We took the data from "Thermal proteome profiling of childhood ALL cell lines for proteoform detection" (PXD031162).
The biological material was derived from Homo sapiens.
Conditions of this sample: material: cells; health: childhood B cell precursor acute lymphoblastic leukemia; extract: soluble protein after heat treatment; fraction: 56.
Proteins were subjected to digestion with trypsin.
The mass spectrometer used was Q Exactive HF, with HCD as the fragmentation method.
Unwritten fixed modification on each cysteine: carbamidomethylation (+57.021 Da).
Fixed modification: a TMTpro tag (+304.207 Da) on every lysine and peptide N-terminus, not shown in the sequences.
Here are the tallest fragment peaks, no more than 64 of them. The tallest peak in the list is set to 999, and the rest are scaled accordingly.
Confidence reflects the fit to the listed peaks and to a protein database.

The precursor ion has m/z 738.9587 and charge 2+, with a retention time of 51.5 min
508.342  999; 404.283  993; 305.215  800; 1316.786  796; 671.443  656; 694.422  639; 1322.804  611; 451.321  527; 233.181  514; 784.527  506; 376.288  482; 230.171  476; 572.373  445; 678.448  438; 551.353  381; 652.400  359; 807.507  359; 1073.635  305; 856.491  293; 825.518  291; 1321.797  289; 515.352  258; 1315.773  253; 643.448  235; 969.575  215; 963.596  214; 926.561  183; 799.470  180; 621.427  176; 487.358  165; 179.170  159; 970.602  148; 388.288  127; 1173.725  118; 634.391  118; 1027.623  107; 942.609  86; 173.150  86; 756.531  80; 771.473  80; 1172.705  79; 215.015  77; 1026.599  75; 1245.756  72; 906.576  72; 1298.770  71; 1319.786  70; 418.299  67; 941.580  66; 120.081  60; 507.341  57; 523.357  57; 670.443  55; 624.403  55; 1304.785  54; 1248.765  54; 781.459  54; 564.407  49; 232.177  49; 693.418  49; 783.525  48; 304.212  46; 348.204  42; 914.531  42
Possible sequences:
- VFTFGLGK - confident
PTMs: only the fixed ones; Elemental formula: C59[13C]14H115N11[15N]4O16; Calculated monoisotopic mass: 1475.8997 Da; Error: +2.1 ppm; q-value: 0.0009; Taxon: Homo sapiens; Precursor neutral mass: 1475.903 Da
Assignments: Imm-F at 120.081, cleaved tag at 305.215, a1+ at 376.288, b1+ at 404.283, y1+ at 451.321, y2+ at 508.342, a2+ at 523.357, b2+ at 551.353, y3+ at 621.427, a3+ at 624.403, b3-H2O+ at 634.391, b3+ at 652.400, y4+ at 678.448, a4+ at 771.473, b4-H2O+ at 781.459, b4+ at 799.470, y5+ at 825.518, b5+ at 856.491, y6+ at 926.561, a6+ at 941.580, b6+ at 969.575, b7+ at 1026.599, y7+ at 1073.635